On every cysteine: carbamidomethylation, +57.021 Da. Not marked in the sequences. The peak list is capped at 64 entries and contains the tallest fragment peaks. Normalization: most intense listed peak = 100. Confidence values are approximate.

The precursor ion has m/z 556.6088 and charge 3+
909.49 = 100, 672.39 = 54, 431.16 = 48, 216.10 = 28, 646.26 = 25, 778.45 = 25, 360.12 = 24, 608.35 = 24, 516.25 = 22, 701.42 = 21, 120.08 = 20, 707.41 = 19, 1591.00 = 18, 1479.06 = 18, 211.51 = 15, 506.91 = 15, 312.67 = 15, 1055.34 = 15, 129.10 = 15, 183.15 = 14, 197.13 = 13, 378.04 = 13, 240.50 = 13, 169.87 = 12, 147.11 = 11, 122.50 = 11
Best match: SQPDM[Oxidation]AIMAVNTFVK [98%]
Mods: oxidation on M5 | Chemical formula: C72H118N18O23S2 | Calculated monoisotopic mass: 1666.8059 Da | Error: -0.8 ppm | Share of listed intensity explained: 58% | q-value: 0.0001 | Precursor neutral mass: 1666.805 Da | Order taken from the database: S1-Q2, P3-A6, N11-T12, F13-V14
Peak annotations: 120.08: Imm-F, 129.10: y1-18, 147.11: y1, 197.13: y3^2+, 216.10: b2, 360.12: internal PDM[Oxidation], 431.16: internal PDM[Oxidation]A, 608.35: y5, 646.26: b6, 707.41: y6, 778.45: y7, 909.49: y8

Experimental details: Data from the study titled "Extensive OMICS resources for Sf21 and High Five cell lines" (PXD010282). Organisms in this study: Spodoptera frugiperda and Trichoplusia ni. Sample conditions: strain: High Five; material: cells; extract: tryptic peptides, high pH reversed-phase prefractionated; method: MaxQuant Andromeda peak list, HCD FTMS. Digested with trypsin. Fragment peaks have been charge-reduced to 1+ wherever their charge could be determined.